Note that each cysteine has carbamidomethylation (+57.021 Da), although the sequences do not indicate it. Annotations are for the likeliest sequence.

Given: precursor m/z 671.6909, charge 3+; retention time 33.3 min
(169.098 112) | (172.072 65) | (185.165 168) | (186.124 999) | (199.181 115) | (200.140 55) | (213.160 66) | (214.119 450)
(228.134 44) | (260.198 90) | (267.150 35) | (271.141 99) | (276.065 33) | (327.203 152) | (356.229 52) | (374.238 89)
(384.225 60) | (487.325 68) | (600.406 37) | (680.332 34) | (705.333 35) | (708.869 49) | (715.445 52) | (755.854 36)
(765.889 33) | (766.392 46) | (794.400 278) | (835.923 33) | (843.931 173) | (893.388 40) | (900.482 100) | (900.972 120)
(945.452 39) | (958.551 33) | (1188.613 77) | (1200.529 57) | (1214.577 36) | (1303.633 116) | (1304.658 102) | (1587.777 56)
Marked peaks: 260.198 y2 +LK, 374.238 y3 +N, 487.325 y4 +L, 600.406 y5 +I, 715.445 y6 +D, 958.551 y8 +DK, 1188.613 y10 +DD, 1303.633 y11 +D, 708.869 y12^2 +L, 765.889 y13^2 +N, 1587.777 y14 +G, 794.400 y14^2, 843.931 y15^2 +V, 900.482 y16^2 +I, 214.119 b2 +NV, 327.203 b3 +I, 356.229 y3-H2O, 186.124 a2, 172.072 internal GN, 185.165 internal VI-CO, 200.140 internal NL-CO, 213.160 internal VI, 228.134 internal NL, 271.141 internal VGN, 384.225 internal IVGN, 766.392 y13^2 iso1
Peptide candidates:
1. NVIVGNLDDDDKDILNLK (prob. 0.99)
Modifications: none
Monoisotopic mass: 2012.0426 Da
Bond coverage: 13 of 17
Neutral mass: 2012.051 Da

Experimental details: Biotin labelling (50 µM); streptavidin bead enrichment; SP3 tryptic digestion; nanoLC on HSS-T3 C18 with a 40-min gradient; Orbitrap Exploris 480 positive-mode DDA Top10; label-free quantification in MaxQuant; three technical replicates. Recorded for this sample: organism: Plasmodium falciparum; strain: NF54; extract: streptavidin pull-down of biotinylated proteins; method: nanoLC-MS/MS Orbitrap Exploris 480 DDA positive mode. Proteolytic enzyme: trypsin. Fragmentation type: HCD.